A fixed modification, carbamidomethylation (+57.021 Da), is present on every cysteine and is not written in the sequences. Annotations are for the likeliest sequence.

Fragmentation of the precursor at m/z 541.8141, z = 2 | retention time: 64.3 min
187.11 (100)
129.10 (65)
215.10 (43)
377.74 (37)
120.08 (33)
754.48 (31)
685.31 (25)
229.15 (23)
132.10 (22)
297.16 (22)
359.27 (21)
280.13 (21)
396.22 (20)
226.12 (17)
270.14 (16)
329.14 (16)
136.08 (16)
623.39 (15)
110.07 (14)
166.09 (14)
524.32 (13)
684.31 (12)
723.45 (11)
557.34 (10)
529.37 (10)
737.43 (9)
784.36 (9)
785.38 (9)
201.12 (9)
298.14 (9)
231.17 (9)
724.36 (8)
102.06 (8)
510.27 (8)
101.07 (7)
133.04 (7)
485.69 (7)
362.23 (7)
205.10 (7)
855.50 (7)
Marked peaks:
132.10: y1 +L
231.17: y2 +V
359.27: y3 +K
529.37: y5 +AV
754.48: y7 +PQ
377.74: y7^2
215.10: b2 +DV
329.14: b3 +N
724.36: b7
187.11: a2
297.16: PQA internal
396.22: PQAV internal
524.32: PQAVK internal
623.39: PQAVKV internal
101.07: immonium Q
Putative IDs:
1. DVNPQAVKVL - almost certain
PTMs: none
Calculated mass: 1081.6132 Da
Mass error: +0.5 ppm
Explained intensity: 50%
Cleavages seen: 6 of 9
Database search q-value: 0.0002
Measured neutral mass: 1081.614 Da

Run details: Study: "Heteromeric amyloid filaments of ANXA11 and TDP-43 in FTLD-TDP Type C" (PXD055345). Organism(s): Homo sapiens. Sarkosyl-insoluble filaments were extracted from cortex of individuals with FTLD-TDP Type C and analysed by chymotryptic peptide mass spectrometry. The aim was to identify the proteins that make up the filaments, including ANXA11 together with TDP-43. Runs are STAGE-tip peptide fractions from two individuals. Sample details: material: prefrontal cortex, sarkosyl-insoluble filament extract; clinical group: FTLD-TDP type C; extract: sarkosyl-insoluble, chymotrypsin digest; fraction: 2. Peptides were produced with chymotrypsin as the protease. Instrument: Q Exactive Plus (fragmentation by HCD).